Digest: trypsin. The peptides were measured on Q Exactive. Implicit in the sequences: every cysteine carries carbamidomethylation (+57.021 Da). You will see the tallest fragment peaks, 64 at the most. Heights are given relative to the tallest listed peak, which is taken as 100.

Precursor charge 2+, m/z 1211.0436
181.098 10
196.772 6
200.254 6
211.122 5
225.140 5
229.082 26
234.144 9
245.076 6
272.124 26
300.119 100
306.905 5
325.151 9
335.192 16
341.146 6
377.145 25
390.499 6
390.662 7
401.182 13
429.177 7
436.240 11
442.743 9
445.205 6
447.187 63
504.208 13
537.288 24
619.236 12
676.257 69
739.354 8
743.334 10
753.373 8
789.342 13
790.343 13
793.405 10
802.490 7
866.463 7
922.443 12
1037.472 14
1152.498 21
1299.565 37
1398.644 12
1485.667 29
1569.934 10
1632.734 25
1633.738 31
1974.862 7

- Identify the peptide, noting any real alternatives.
  1) [Acetyl]-ADAFGDGLFSVFDDEQQTTTSK, probability 99%

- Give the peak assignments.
  - b3, 300.12
- b7, 676.26
- b4, 447.19
- y11, 1299.57
- y14 M+1, 1633.74
- y13, 1485.67
- a3, 272.12
- b2, 229.08
- internal FGDG, 377.15
- y14, 1632.73
- y5, 537.29
- y10, 1152.50
- y3, 335.19
- y9, 1037.47
- b5, 504.21
- b8 M+1, 790.34
- b8, 789.34
- y12, 1398.64
- y8, 922.44
- b6, 619.24
- y4, 436.24
- y13 2+, 743.33
- y7, 793.41
- y2, 234.14
- b4-H2O, 429.18
- internal DE, 245.08